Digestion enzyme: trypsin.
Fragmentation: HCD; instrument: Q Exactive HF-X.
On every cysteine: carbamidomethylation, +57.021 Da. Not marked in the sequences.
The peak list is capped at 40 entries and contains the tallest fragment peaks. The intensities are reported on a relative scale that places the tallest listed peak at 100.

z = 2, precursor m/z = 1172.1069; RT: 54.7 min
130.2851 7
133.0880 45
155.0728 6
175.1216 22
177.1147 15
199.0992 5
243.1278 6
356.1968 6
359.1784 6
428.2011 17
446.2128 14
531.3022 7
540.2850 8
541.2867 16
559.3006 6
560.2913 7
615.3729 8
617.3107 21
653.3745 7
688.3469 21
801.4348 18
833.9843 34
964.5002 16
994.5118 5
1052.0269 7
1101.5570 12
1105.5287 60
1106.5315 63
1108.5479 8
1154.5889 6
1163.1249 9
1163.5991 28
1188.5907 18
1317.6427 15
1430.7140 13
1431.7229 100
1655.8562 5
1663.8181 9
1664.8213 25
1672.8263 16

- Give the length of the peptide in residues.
  Residue count: 22.

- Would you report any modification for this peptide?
  None.

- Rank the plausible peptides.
  AGLNTTINQLESHYLAGGNVDR [very high]

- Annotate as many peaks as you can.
  175.1216,y1
356.1968,b4
540.2850,b6-H2O
560.2913,y5
617.3107,y6
653.3745,b7-H2O
688.3469,y7
801.4348,y8
964.5002,y9
994.5118,y18++
1101.5570,y10
1163.5991,p-NH3++
1188.5907,y11
1317.6427,y12
1430.7140,y13
1655.8562,b15
1672.8263,y15

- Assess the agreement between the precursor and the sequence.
  Calc. m/z 1172.0880, error +16.1 ppm.

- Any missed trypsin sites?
  Zero.

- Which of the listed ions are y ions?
  y1, y5, y6, y7, y8, y9, y10, y11, y12, y13, y15 and y18.